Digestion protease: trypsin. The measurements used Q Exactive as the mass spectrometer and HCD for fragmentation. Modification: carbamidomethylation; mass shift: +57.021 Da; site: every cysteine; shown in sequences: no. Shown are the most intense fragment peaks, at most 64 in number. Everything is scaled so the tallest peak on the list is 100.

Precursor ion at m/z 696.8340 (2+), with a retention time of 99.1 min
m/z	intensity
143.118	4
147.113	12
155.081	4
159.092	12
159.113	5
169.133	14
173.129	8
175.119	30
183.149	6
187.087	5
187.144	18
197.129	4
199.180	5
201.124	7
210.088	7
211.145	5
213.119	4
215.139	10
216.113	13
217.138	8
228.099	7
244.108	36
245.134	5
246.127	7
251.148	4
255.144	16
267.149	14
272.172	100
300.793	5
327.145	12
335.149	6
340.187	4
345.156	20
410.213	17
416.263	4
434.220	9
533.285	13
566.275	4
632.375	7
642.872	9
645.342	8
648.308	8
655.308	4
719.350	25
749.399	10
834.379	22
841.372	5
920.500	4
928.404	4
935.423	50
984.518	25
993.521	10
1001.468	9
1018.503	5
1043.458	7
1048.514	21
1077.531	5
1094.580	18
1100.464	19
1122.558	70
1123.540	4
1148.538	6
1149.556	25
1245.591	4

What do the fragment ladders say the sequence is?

The precursor ion at m/z 696.8340 carries charge 2+, so its neutral mass is 1391.653 Da.

From the C-terminus, the y series, with water plus one proton (19.018) as its origin:
y1 175.119: +156.101 = R
y2 335.149: +160.030 = C(+57.02)
y3 434.220: +99.071 = V
y4 533.285: +99.065 = V
y5 648.308: +115.023 = D
y6 719.350: +71.042 = A
y7 834.379: +115.029 = D
y8 935.423: +101.044 = T
y9 1048.514: +113.091 = L/I
y10 1149.556: +101.042 = T
Difference between MH+ and the last y ion: 243.10 = a gap consistent with D + K, or D + Q, or E + N, or G + W

b-ion ladder, read starting at the N-terminus, from a single proton (1.007):
b2 244.108: +243.101 = a gap consistent with D + Q, or E + N, or G + W
b3 345.156: +101.048 = T

Together the steps give [243.101 Da]TLTDADVVCR, with each open stretch written as its mass. Any L could be I.

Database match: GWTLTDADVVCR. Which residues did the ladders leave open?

The gap of 243.101 is GW, calculated 243.101.
The peptide's calculated mass is 1391.650 Da.

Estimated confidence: very strong
Ion assignments:
y1 175.119
y2 335.149
y3 434.220
y4 533.285
y5 648.308
y6 719.350
y7 834.379
y8 935.423
y9 1048.514
y10 1149.556
b2 244.108
b3 345.156
y10-H2O(2+) 566.275
b3-H2O 327.145
a2 216.113
immonium W 159.092